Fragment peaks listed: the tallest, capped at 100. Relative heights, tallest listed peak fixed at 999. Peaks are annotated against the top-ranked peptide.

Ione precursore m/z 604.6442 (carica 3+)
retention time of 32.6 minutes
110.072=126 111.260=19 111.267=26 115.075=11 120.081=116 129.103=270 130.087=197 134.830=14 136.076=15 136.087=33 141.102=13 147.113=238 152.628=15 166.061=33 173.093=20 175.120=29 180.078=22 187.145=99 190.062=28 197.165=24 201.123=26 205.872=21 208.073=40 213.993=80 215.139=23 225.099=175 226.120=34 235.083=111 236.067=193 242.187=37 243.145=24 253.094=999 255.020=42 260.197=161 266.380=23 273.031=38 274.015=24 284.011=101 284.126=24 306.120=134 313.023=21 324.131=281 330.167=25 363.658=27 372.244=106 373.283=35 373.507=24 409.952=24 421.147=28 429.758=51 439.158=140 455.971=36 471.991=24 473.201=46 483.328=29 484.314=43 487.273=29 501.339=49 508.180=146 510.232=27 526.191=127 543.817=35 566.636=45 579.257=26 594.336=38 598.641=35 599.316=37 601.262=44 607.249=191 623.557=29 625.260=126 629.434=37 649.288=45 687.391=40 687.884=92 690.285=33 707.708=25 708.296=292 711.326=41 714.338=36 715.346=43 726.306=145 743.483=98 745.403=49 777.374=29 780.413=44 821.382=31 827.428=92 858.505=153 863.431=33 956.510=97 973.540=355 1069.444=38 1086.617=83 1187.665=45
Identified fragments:
| m/z | ion |
|---|---|
| 147.11 | y1 |
| 260.20 | y2 |
| 373.28 | y3 |
| 187.15 | y3 2+ |
| 501.34 | y4 |
| 629.43 | y5 |
| 743.48 | y6 |
| 372.24 | y6 2+ |
| 858.51 | y7 |
| 429.76 | y7 2+ |
| 973.54 | y8 |
| 487.27 | y8 2+ |
| 1086.62 | y9 |
| 543.82 | y9 2+ |
| 1187.67 | y10 |
| 594.34 | y10 2+ |
| 687.39 | y12 2+ |
| 780.41 | y14 2+ |
| 253.09 | b2 |
| 324.13 | b3 |
| 439.16 | b4 |
| 526.19 | b5 |
| 625.26 | b6 |
| 726.31 | b7 |
| 363.66 | b7 2+ |
| 1069.44 | b10 |
| 129.10 | y1-H2O |
| 130.09 | y1-NH3 |
| 242.19 | y2-H2O |
| 483.33 | y4-H2O |
| 484.31 | y4-NH3 |
| 956.51 | y8-NH3 |
| 235.08 | b2-H2O |
| 306.12 | b3-H2O |
| 421.15 | b4-H2O |
| 508.18 | b5-H2O |
| 607.25 | b6-H2O |
| 708.30 | b7-H2O |
| 821.38 | b8-H2O |
| 711.33 | b13-H2O 2+ |
| 225.10 | a2 |
| 598.64 | precursor-H2O 3+ |
| 201.12 | VT internal |
| 215.14 | TI internal |
| 243.15 | NK internal |
| 330.17 | TID internal |
| 473.20 | DDNK internal |
| 110.07 | immonium H |
Candidate peptides:
#1 DHADSVTIDDNKQILK (prob. 99%)
Modifications: none | Mass error: +2.6 ppm | Matched intensity: 75% | Protein: Kinesin-like protein KIF6 (KIF6, Q6ZMV9) | Location: 568-583 | Neutral mass: 1810.911 Da

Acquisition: The sample is from Homo sapiens. Peptides were generated by digestion with trypsin. The fragments were produced by HCD.